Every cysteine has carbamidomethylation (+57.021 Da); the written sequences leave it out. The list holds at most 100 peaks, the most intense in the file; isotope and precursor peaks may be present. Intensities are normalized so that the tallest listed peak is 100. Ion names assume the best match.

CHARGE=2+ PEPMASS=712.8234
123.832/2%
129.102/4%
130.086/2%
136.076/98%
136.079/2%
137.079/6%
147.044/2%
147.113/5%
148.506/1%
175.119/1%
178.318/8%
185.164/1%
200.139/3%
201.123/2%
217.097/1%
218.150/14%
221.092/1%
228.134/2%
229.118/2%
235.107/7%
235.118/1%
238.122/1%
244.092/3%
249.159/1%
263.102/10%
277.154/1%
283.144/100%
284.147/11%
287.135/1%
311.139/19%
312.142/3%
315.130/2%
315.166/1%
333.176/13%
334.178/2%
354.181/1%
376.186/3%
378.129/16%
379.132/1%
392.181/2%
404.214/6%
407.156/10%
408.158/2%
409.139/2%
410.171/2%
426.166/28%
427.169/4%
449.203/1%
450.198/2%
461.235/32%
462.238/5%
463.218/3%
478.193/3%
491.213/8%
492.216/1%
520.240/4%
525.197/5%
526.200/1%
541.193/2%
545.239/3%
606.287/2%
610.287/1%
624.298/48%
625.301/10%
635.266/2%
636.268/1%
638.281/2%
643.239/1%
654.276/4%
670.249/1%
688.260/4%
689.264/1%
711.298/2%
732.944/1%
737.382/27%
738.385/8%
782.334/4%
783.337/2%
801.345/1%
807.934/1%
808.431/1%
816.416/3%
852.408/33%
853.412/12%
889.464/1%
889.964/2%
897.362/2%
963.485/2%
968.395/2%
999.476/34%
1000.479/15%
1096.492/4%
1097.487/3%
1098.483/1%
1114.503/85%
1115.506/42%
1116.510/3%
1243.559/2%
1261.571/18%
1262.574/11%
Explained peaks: 147.113 y(1), 218.150 y(2), 333.176 y(3), 404.214 y(4), 461.235 y(5), 624.298 y(6), 737.382 y(7), 852.408 y(8), 999.476 y(9), 1114.503 y(10), 1261.571 y(11), 311.139 b(2), 426.166 b(3), 688.260 b(5), 801.345 b(6), 129.102 y(1)-H2O, 130.086 y(1)-NH3, 200.139 y(2)-H2O, 201.123 y(2)-NH3, 315.166 y(3)-H2O, 606.287 y(6)-H2O, 1096.492 y(10)-H2O, 1243.559 y(11)-H2O, 670.249 b(5)-H2O, 283.144 a(2), 221.092 int YG, 229.118 int DI, 235.107 int FD-CO, 244.092 int GAD, 249.159 int IY-CO, 263.102 int FD, 277.154 int IY, 315.130 int GADA, 334.178 int IYG, 376.186 int FDI, 378.129 int DFD, 392.181 int DIY, 407.156 int YGAD, 410.171 int FDF, 449.203 int DIYG, 491.213 int DFDI, 525.197 int FDFD, 136.076 Y immonium, 137.079 Y immonium iso1, 284.147 a(2) iso1, 312.142 b(2) iso1, 379.132 int DFD iso1, 408.158 int YGAD iso1, 427.169 b(3) iso1, 462.238 y(5) iso1, 492.216 int DFDI iso1, 526.200 int FDFD iso1, 625.301 y(6) iso1, 689.264 b(5) iso1, 738.385 y(7) iso1, 853.412 y(8) iso1, 1000.479 y(9) iso1, 1097.487 y(10)-H2O iso1, 1098.483 y(10)-H2O iso2, 1115.506 y(10) iso1, 1116.510 y(10) iso2, 1262.574 y(11) iso1
Best match: YFDFDIYGADAK
Chance of being right: 0.99
PTMs: none
Formula: C68H89N13O21
Calculated mass: 1423.6296 Da
Matched intensity: 91%
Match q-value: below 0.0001
Measured neutral mass: 1423.632 Da

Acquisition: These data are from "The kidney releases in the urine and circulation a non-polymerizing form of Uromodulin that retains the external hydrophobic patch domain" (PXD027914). The sample: organism: Homo sapiens; method: Orbitrap Fusion Lumos, trypsin digest, EThcD. Enzyme used for proteolysis: trypsin. Fragmentation technique: HCD.